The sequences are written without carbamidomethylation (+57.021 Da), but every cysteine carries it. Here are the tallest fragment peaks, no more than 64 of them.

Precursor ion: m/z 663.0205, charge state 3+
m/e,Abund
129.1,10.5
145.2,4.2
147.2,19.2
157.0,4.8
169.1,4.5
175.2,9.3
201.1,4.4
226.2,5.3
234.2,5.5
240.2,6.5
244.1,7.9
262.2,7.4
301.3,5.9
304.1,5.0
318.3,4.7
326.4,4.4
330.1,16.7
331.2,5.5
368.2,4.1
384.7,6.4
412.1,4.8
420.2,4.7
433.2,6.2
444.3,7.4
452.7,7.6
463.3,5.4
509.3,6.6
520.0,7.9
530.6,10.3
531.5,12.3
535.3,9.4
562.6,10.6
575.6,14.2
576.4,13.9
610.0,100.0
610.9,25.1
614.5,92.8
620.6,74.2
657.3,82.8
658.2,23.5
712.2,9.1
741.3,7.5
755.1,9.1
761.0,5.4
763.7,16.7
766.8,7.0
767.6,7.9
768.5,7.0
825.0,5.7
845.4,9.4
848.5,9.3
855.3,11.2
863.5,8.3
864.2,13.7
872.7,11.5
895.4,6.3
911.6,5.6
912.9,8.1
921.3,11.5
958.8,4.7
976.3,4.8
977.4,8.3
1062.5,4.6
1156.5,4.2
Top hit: SRGPPRPRPAPAVGEAEDK
Estimated confidence: 0.90
Modifications: none; Matched intensity: 42%; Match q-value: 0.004; From protein: Y-box-binding protein 3 (YBX3, P16989); Protein positions: 293-311; Order not fixed by the main ion series: S1-R2, P4-R6, R8-E15, A16-E17
Interpreted peaks:
y1-18: 129.1
y1: 147.2
b2-18: 226.2
y2: 262.2
b3: 301.3
b6(2+): 326.4
y4-18: 444.3
b18(3+): 614.5
y12(2+): 620.6
p-18(3+): 657.3
b15(2+): 763.7
b17(2+) or y17-18(2+): 863.5
y17(2+): 872.7
b18(2+): 921.3

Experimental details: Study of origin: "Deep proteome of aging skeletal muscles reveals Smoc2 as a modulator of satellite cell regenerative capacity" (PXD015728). Sample: Homo sapiens. For digestion, trypsin was used. The data come from Orbitrap Fusion Lumos. MS2 resolution: low (0.5 m/z tolerance).